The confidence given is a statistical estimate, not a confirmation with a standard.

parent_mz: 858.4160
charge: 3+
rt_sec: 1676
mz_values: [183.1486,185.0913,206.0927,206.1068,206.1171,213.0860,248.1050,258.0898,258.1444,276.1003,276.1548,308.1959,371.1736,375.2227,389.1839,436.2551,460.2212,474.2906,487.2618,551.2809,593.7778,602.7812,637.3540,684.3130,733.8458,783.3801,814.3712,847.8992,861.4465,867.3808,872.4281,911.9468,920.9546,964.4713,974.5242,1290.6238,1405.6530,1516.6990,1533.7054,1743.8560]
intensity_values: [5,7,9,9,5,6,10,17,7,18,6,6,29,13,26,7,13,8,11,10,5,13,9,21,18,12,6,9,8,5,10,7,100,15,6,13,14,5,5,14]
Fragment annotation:
* 276.1548 = y2 +EK
* 375.2227 = y3 +V
* 474.2906 = y4 +V
* 637.3540 = y5 +Y
* 861.4465 = y7 +SH
* 974.5242 = y8 +I
* 1290.6238 = y12
* 1405.6530 = y13 +D
* 1533.7054 = y14 +Q
* 1743.8560 = y16 +PL
* 872.4281 = y16^2
* 920.9546 = y17^2 +P
* 964.4713 = y18^2 +S
* 276.1003 = b2 +C[+71.0371]T
* 389.1839 = b3 +L
* 460.2212 = b4 +A
* 258.1444 = y2-H2O
* 1516.6990 = y14-NH3
* 911.9468 = y17-H2O^2
* 258.0898 = b2-H2O
* 371.1736 = b3-H2O
* 248.1050 = a2
* 185.0913 = internal-SP
* 308.1959 = internal-PPL
* 436.2551 = internal-PPLQ
* 551.2809 = internal-PPLQD
Sequence: C[+71.0371]TLAWSPPLQDGGSDISHYVVEK
How sure: 75%
Close rivals: none in contention

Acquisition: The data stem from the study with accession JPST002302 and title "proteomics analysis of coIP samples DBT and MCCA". Organism of origin: Mus musculus. The sample: genotype: wild type; treatment: anti-MCCA antibody pull-down. The peptides result from digestion with trypsin. For these measurements the instrument was Q Exactive and fragmentation was done by HCD.